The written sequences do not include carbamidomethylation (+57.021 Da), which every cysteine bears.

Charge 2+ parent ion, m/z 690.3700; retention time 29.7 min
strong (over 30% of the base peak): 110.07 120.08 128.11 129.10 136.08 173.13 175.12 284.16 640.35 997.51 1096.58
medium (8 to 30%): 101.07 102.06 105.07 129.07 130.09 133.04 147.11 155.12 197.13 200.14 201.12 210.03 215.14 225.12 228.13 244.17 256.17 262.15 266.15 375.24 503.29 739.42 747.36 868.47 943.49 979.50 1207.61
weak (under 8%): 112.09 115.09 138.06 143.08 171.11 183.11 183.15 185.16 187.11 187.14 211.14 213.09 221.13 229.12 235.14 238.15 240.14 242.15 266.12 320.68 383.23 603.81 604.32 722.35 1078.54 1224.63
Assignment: [Acetyl]-LQVEEVHQLSR, confident
Mods: acetylation on the N-terminus; Calculated mass: 1378.7205 Da; Precursor error: +3.6 ppm; Protein: Diablo IAP-binding mitochondrial protein (DIABLO, Q9NR28); Protein positions: 192-202
Explained peaks: 175.12 -> y1+; 262.15 -> y2+; 375.24 -> y3+; 503.29 -> y4+; 640.35 -> y5+; 320.68 -> y5++; 739.42 -> y6+; 868.47 -> y7+; 997.51 -> y8+; 1096.58 -> y9+; 1224.63 -> y10+; 284.16 -> b2+; 383.23 -> b3+; 979.50 -> y8-H2O+; 1207.61 -> y10-NH3+; 603.81 -> y10-H2O++; 266.15 -> b2-H2O+; 128.11 -> a1+; 256.17 -> a2+; 173.13 -> int. LS-CO; 183.11 -> int. LS-H2O; 200.14 -> int. QV-CO; 201.12 -> int. LS; 228.13 -> int. QV; 229.12 -> int. VE; 242.15 -> int. QL; 266.12 -> int. HQ; 101.07 -> Imm-Q; 102.06 -> Imm-E; 110.07 -> Imm-H; 112.09 -> Imm-R-NH3; 604.32 -> y10-H2O++ isotope

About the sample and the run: The origin of the sample is Homo sapiens. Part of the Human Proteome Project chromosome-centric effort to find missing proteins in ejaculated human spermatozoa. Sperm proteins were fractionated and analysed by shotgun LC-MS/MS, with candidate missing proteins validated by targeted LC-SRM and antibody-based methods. Conditions of this sample: material: ejaculated spermatozoa. The sample was digested using trypsin. Fragmentation: HCD.